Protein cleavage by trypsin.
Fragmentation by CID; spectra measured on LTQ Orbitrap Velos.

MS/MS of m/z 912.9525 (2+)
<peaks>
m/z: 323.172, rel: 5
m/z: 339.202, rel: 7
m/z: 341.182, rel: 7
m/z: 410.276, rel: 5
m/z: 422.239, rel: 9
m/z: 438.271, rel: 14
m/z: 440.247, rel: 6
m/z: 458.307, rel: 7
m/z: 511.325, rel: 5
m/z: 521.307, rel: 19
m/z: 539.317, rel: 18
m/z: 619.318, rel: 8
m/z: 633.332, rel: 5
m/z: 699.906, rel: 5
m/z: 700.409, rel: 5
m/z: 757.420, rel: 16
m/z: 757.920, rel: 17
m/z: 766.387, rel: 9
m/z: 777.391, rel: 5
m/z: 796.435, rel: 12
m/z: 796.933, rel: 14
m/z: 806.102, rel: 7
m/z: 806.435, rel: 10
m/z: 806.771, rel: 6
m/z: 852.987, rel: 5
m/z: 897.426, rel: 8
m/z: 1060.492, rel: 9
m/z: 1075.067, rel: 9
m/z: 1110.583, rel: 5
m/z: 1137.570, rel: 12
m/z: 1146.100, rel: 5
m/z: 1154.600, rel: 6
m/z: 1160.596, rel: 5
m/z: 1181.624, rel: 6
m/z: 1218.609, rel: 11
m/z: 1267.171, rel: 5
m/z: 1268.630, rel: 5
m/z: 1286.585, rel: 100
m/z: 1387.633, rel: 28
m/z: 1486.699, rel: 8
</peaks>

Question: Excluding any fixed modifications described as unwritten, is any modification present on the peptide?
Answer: Yes, the peptide bears cyclisation to pyroglutamate on the N-terminus.

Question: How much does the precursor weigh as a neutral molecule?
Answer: 1823.890 Da [(m/z − 1.00728) × 2].

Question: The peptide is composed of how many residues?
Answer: Residue count: 15.

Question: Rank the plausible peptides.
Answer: [-17.0265]-QKVVTPEYMFFEAPR
Posterior probability: 99%

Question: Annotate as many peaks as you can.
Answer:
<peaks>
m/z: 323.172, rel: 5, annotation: unassigned
m/z: 339.202, rel: 7, annotation: b_3
m/z: 341.182, rel: 7, annotation: unassigned
m/z: 410.276, rel: 5, annotation: a_4
m/z: 422.239, rel: 9, annotation: unassigned
m/z: 438.271, rel: 14, annotation: b_4
m/z: 440.247, rel: 6, annotation: unassigned
m/z: 458.307, rel: 7, annotation: unassigned
m/z: 511.325, rel: 5, annotation: a_5
m/z: 521.307, rel: 19, annotation: b_5-18
m/z: 539.317, rel: 18, annotation: b_5
m/z: 619.318, rel: 8, annotation: y_5
m/z: 633.332, rel: 5, annotation: unassigned
m/z: 699.906, rel: 5, annotation: unassigned
m/z: 700.409, rel: 5, annotation: unassigned
m/z: 757.420, rel: 16, annotation: unassigned
m/z: 757.920, rel: 17, annotation: unassigned
m/z: 766.387, rel: 9, annotation: y_6
m/z: 777.391, rel: 5, annotation: unassigned
m/z: 796.435, rel: 12, annotation: unassigned
m/z: 796.933, rel: 14, annotation: unassigned
m/z: 806.102, rel: 7, annotation: unassigned
m/z: 806.435, rel: 10, annotation: unassigned
m/z: 806.771, rel: 6, annotation: unassigned
m/z: 852.987, rel: 5, annotation: unassigned
m/z: 897.426, rel: 8, annotation: y_7
m/z: 1060.492, rel: 9, annotation: y_8
m/z: 1075.067, rel: 9, annotation: unassigned
m/z: 1110.583, rel: 5, annotation: unassigned
m/z: 1137.570, rel: 12, annotation: unassigned
m/z: 1146.100, rel: 5, annotation: unassigned
m/z: 1154.600, rel: 6, annotation: unassigned
m/z: 1160.596, rel: 5, annotation: unassigned
m/z: 1181.624, rel: 6, annotation: unassigned
m/z: 1218.609, rel: 11, annotation: unassigned
m/z: 1267.171, rel: 5, annotation: unassigned
m/z: 1268.630, rel: 5, annotation: unassigned
m/z: 1286.585, rel: 100, annotation: y_10
m/z: 1387.633, rel: 28, annotation: y_11
m/z: 1486.699, rel: 8, annotation: y_12
</peaks>

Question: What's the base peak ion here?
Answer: m/z 1286.585 is identified as y_10, representing the last 10 residues (PEYMFFEAPR), charge 1+.

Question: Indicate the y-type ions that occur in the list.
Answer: y5, y6, y7, y8, y10, y11 and y12.

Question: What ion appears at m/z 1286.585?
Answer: m/z 1286.585 is due to y_10, that is, the last 10 residues (PEYMFFEAPR), charge 1+.